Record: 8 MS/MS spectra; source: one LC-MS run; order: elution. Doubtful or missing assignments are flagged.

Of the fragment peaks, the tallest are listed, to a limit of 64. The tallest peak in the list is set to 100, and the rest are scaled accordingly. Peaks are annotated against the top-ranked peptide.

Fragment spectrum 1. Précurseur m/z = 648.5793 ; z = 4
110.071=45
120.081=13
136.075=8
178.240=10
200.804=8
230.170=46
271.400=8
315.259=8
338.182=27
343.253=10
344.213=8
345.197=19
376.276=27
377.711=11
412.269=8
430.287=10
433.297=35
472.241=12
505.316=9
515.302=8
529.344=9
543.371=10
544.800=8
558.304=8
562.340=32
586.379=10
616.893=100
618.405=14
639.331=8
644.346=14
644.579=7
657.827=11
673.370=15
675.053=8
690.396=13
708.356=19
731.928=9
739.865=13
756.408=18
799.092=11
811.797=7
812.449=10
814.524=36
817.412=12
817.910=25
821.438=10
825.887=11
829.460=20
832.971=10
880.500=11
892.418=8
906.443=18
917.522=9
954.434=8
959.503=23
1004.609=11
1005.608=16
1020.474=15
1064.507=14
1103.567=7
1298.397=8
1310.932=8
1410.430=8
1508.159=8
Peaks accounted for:
110.071 Imm-H
120.081 Imm-F
136.075 Imm-Y
230.170 whole tag
345.197 b_1
376.276 y_1
433.297 y_2
472.241 y_10 3+
515.302 b_3
562.340 y_3
639.331 y_9 2+
644.346 b_4
657.827 b_10 2+
673.370 y_4-NH3
690.396 y_4
817.412 b_13 2+
821.438 y_5
906.443 b_6
1064.507 b_8
Peptide candidates: {"[TMT6plex]-N[Deamidated]GLEFDTGIHYVGHMQEGK[TMT6plex]": "almost certain"}

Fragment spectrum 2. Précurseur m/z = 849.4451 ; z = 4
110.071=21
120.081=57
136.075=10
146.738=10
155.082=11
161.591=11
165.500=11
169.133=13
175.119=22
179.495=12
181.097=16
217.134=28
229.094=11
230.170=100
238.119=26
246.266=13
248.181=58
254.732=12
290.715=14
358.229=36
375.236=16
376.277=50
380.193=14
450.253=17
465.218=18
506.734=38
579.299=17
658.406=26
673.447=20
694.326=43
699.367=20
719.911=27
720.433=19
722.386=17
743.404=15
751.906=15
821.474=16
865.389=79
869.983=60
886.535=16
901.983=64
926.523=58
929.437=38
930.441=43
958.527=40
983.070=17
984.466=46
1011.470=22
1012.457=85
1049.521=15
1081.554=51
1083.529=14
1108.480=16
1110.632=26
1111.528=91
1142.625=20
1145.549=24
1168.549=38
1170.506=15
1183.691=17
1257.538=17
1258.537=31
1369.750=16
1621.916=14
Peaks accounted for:
120.081 Imm-F
136.075 Imm-Y
155.082 internal GP
230.170 whole tag
376.277 y_1
450.253 b_2
465.218 y_5-H2O 2+
579.299 b_3
658.406 internal SNVK[TMT6plex]
694.326 b_4
699.367 y_3
719.911 y_8-CH4SO 2+
743.404 y_8-NH3 2+
751.906 y_8 2+
865.389 b_6
869.983 y_11-CH4SO 2+
901.983 y_11 2+
926.523 y_12-CH4SO 2+
929.437 y_5-H2O
930.441 y_5-H2O 13C
958.527 y_12 2+
984.466 a_7
1012.457 b_7
1081.554 y_7-CH4SO
1083.529 a_8
1110.632 y_16-CH4SO 2+
1111.528 b_8
1142.625 y_16 2+
1145.549 y_7
1168.549 b_9
Peptide candidates: {"[TMT6plex]-GYEN[Deamidated]GNFVGPTIISNVK[TMT6plex]PTM[Oxidation]TC[Carbamidomethyl]YK[TMT6plex]": "almost certain"}

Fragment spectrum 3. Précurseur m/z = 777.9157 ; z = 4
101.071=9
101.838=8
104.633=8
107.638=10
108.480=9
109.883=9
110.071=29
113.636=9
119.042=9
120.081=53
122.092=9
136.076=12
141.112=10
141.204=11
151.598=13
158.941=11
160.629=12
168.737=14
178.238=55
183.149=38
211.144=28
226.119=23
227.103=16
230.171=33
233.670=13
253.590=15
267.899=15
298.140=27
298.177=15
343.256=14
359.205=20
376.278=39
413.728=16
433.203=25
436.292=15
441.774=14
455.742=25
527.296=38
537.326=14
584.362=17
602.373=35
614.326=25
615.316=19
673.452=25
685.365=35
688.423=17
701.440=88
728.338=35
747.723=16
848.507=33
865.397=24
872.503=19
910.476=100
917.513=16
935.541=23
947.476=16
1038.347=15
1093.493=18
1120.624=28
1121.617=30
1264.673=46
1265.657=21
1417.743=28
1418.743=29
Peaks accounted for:
101.071 Imm-Q
120.081 Imm-F
183.149 internal PI-CO
211.144 internal PI
226.119 internal QP
227.103 internal PE
230.171 whole tag
298.140 internal PEA
298.177 internal PIS
359.205 y_3
455.742 y_9 2+
527.296 y_5
584.362 b_4-H2O
602.373 b_4
614.326 y_6
685.365 y_7
701.440 b_5
848.507 b_6
910.476 y_9
935.541 b_7
1120.624 y_11
1264.673 b_11
1417.743 y_14
1418.743 y_14 13C
Peptide candidates: {"[TMT6plex]-GLTTVFSGSGQPISQPEAPLPQASPAPSR as its M+2 isotope": "highly likely"}

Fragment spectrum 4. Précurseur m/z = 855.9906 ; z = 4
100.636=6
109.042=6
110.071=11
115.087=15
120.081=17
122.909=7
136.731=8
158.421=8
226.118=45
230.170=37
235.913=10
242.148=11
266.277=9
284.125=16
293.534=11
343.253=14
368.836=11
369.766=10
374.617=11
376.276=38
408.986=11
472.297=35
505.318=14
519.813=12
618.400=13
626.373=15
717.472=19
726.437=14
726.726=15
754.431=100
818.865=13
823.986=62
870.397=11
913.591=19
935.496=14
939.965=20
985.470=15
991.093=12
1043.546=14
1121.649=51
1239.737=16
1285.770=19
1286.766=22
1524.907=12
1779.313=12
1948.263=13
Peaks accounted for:
110.071 Imm-H
120.081 Imm-F
230.170 whole tag
284.125 internal EPG
343.253 b_1
376.276 y_1
472.297 b_2
505.318 y_2
618.400 y_3
626.373 b_4
717.472 y_4
726.437 a_5
754.431 b_5
913.591 y_6
1285.770 y_9
1286.766 y_9 13C
Peptide candidates: {"[TMT6plex]-LEPGQPQLSPGISTIHLHPQFPVVIEK[TMT6plex] as its M+1 isotope": "highly likely", "[TMT6plex]-LEPGQPQLSPGISTIHLHPQ[Deamidated]FPVVIEK[TMT6plex]": "less likely"}
Either deamidation, or the instrument picked a heavier isotope.

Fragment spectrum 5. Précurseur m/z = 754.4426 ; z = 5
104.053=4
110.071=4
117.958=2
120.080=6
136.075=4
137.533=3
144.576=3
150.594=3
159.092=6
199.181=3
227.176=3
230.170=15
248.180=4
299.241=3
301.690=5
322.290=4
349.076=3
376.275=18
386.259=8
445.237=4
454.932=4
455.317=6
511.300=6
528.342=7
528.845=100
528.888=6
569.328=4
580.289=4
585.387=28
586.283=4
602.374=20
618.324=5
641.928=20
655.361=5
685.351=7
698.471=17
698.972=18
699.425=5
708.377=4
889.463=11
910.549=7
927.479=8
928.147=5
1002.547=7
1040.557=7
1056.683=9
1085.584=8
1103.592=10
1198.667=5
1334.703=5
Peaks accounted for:
104.053 Imm-M
120.080 Imm-F
199.181 internal LI-CO
227.176 internal LI
230.170 whole tag
301.690 y_3 2+
376.275 y_1
455.317 internal PK[TMT6plex]
528.845 y_5 2+
585.387 y_6 2+
586.283 b_6
602.374 y_3
641.928 y_7 2+
685.351 b_7
698.471 y_8 2+
698.972 y_8 2+ 13C
889.463 internal PFK[TMT6plex]GDD
927.479 b_9
1040.557 b_10
1056.683 y_5
Peptide candidates: {"VAEGTQVLELPFK[TMT6plex]GDDITMVLILPK[TMT6plex]PEK[TMT6plex]": "highly likely"}

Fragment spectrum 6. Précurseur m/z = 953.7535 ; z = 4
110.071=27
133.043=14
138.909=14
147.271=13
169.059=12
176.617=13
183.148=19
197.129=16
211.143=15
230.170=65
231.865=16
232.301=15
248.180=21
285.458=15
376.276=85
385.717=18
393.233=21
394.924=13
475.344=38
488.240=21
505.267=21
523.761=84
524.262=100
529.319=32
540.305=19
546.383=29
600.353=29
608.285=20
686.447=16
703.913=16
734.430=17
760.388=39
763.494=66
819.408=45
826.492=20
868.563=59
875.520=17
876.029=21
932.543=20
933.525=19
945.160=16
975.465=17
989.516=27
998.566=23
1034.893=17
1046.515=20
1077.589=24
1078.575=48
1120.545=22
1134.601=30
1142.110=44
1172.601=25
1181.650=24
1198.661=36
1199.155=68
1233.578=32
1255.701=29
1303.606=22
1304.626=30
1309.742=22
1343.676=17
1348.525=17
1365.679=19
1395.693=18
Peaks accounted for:
110.071 Imm-H
133.043 Imm-C(cam)
230.170 whole tag
376.276 y_1
475.344 y_2
529.319 b_3
546.383 y_3
600.353 b_4
760.388 b_5
975.465 b_7
1046.515 b_8
1077.589 y_17 2+
1303.606 b_11
1309.742 y_10
Peptide candidates: {"[TMT6plex]-GIEAC[Carbamidomethyl]TNAADALLQC[Carbamidomethyl]MNVALRPGHDMLLAVK[TMT6plex] as its M+1 isotope": "highly likely"}

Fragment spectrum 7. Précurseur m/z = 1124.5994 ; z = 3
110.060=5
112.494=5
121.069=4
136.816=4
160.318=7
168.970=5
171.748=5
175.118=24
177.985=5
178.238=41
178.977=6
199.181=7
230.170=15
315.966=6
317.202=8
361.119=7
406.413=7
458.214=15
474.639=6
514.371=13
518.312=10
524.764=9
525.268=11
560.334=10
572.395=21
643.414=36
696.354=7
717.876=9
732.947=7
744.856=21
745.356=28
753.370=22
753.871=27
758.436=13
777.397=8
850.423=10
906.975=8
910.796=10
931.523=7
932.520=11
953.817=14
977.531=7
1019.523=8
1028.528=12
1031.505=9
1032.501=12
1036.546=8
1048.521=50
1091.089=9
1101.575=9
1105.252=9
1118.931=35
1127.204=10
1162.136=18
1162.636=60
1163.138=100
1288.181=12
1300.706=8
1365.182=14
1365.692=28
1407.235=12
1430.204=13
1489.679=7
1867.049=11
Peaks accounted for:
175.118 y_1
230.170 whole tag
317.202 b_1
458.214 internal DWR
514.371 y_4
524.764 b_7 2+
525.268 b_7 2+ 13C
560.334 b_3
643.414 y_5
744.856 b_10-NH3 2+
745.356 b_10-NH3 2+ 13C
753.370 b_10 2+
753.871 b_10 2+ 13C
758.436 y_6
1031.505 b_7-NH3
1032.501 b_7-NH3 13C
1048.521 b_7
1162.136 y_19 2+
1162.636 y_19 2+ 13C
1163.138 y_19 2+ 13C2
1300.706 y_11
Peptide candidates: {"[TMT6plex]-SSRPEFDWRDPLLLEEQLTADEILIR as its M+1 isotope": "highly likely"}

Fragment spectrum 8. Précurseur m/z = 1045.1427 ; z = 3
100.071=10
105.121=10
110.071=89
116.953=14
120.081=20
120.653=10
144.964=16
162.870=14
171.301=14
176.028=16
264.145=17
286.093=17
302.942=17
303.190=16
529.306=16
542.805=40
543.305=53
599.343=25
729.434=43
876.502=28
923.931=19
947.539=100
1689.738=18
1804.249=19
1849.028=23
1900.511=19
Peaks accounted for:
110.071 Imm-H
120.081 Imm-F
542.805 b_8 2+
543.305 b_8 2+ 13C
599.343 b_9 2+
729.434 b_5
876.502 b_6
947.539 b_7
Peptide candidates: {"[TMT6plex]-SIIADFAHLVETC[Carbamidomethyl]C[Carbamidomethyl]QAEESEMC[Carbamidomethyl]FR as its M+1 isotope": "about even"}

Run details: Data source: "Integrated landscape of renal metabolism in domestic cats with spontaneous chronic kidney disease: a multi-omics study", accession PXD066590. organism=Felis catus. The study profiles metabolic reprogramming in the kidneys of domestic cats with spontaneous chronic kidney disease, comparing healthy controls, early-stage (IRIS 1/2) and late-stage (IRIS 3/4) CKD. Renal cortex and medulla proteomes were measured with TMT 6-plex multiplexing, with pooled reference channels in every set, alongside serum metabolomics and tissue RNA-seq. Experimental condition: material: kidney medulla. Enzyme: trypsin. The instrument used was Orbitrap Fusion Lumos.